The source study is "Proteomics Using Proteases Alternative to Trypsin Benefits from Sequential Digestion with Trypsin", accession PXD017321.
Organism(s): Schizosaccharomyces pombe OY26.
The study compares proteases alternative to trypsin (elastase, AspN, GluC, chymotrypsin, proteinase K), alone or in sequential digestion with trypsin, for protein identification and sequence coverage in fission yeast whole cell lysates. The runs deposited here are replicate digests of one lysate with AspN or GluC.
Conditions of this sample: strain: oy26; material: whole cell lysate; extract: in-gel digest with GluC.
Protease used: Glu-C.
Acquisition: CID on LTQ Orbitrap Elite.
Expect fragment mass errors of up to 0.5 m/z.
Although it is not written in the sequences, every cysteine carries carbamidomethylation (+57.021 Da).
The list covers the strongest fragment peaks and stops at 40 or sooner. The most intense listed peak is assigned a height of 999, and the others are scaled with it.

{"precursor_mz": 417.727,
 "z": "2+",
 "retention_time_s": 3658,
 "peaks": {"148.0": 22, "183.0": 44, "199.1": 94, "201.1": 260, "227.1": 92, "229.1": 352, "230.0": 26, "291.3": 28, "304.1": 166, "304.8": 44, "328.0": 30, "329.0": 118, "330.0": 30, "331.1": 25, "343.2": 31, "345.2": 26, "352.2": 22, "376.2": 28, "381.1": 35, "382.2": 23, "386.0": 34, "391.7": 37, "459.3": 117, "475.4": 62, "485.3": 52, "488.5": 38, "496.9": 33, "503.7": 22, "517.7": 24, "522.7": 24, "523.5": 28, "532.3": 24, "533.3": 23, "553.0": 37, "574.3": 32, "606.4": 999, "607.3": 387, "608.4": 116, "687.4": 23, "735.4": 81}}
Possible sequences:
- VEFNRGL, 99%
Modifications: none
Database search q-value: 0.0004
Protein match: Sideroflexin fsf1 (fsf1, O13793)
Measured neutral mass: 833.439 Da
Order taken from the database: R5-L7
Fragment ions:
mz,ion
345.2,y3
459.3,y4
606.4,y5
304.1,y5++
735.4,y6
229.1,b2
376.2,b3
201.1,a2
607.3,y5 M+1